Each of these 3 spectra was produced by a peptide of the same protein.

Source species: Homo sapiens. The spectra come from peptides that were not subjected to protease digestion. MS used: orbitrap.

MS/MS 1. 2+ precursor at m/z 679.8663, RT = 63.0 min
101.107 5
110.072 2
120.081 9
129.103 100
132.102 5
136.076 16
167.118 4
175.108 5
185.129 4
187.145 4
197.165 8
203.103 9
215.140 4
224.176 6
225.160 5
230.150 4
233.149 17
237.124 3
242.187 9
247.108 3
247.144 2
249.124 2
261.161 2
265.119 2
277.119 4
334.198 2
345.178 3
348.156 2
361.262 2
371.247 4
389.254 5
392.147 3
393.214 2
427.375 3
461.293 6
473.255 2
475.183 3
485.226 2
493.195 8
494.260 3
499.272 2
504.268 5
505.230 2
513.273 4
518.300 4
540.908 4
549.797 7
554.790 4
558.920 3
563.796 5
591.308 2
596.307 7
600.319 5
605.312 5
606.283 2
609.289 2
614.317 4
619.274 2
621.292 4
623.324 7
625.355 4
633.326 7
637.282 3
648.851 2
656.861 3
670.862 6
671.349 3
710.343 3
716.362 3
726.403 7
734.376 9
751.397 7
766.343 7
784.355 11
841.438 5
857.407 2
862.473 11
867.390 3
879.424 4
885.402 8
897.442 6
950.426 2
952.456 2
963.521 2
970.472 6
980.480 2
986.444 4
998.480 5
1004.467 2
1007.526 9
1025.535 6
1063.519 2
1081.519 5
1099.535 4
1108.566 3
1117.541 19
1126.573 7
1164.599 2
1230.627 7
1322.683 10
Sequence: KLFEDTKYTTL - 99%
Peak annotations: 101.107: a1, 120.081: imm F, 132.102: y1, 136.076: imm Y, 175.108: internal TT-CO, 203.103: internal TT, 215.140: y2-H2O, 224.176: b2-H2O, 225.160: b2-NH3, 230.150: internal TK, 233.149: y2, 237.124: internal YT-CO, 242.187: b2, 247.108: internal YT-H2O, 249.124: internal FE-CO, 261.161: internal LF, 265.119: internal YT, 277.119: internal FE, 334.198: y3, 345.178: internal DTK, 361.262: a3, 371.247: b3-H2O, 389.254: b3, 392.147: internal FED, 393.214: internal TKY, 493.195: internal FEDT, 494.260: internal TKYT, 504.268: b8-H2O++, 505.230: internal LFED, 513.273: b8++, 518.300: b4, 554.790: b9-H2O++, 563.796: b9++, 605.312: b10-H2O++, 614.317: b10++, 625.355: y5, 633.326: b5, 670.862: prec-H2O++, 671.349: prec-NH3++, 716.362: b6-H2O, 726.403: y6, 734.376: b6, 841.438: y7, 862.473: b7, 952.456: y8-H2O, 970.472: y8, 1007.526: b8-H2O, 1025.535: b8, 1099.535: y9-H2O, 1108.566: b9-H2O, 1117.541: y9, 1126.573: b9, 1230.627: y10

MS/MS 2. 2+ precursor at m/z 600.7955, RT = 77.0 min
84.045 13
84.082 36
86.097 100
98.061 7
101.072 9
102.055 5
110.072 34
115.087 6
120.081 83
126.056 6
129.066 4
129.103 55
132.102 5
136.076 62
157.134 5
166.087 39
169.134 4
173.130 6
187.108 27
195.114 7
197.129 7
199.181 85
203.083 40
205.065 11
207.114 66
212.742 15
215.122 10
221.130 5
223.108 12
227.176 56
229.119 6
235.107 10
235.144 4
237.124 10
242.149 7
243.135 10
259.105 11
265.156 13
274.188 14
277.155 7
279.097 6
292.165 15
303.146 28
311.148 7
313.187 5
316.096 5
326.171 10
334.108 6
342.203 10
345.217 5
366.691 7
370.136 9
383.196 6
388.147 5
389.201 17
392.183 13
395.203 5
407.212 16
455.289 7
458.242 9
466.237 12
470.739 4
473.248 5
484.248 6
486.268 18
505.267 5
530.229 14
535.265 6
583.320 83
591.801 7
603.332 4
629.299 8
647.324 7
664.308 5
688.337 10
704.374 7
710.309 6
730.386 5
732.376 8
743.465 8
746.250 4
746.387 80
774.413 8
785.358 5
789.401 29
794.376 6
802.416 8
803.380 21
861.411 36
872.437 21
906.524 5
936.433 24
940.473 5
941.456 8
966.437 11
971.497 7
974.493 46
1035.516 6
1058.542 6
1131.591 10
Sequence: KFMPVEGM[+15.9949]VF - 99%
Peak annotations: 84.045: imm E-H2O, 84.082: imm K-NH3, 102.055: imm E, 120.081: imm F, 166.087: y1, 265.156: y2, 366.691: b6++, 389.201: b3-H2O, 395.203: b7++, 407.212: b3, 603.332: b5, 732.376: b6, 789.401: b7, 794.376: y7, 872.437: b8-CH4SO, 936.433: b8, 971.497: b9-CH4SO

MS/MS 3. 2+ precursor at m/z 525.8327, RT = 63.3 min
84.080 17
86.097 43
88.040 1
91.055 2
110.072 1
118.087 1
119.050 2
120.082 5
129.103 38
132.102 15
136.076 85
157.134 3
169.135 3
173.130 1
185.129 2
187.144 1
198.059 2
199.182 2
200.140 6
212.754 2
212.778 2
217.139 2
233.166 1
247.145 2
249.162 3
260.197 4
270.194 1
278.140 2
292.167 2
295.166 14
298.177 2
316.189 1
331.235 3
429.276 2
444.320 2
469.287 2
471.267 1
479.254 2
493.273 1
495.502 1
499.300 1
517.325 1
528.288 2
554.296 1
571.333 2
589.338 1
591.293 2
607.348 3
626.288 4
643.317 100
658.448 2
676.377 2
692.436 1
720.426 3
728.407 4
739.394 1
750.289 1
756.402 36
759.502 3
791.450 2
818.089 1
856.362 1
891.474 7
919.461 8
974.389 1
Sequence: KYTTLIAKL - 99%
Peak annotations: 84.080: imm K-NH3, 86.097: imm L/I, 132.102: y1, 136.076: imm Y, 260.197: y2, 292.167: b2, 295.166: b5-H2O++, 298.177: internal TTL-H2O, 316.189: internal TTL, 331.235: y3, 444.320: y4, 479.254: internal YTTL, 517.325: prec-NH3++, 589.338: b5-H2O, 607.348: b5, 658.448: y6, 692.436: a6, 720.426: b6, 759.502: y7

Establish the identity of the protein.
Testin (TES, Q9UGI8).

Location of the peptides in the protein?
KLFEDTKYTTL (65-75), KYTTLIAKL (71-79), KFMPVEGMVF (402-411).

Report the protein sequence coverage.
The peptides cover 25 of the 421 residues, i.e. 6%.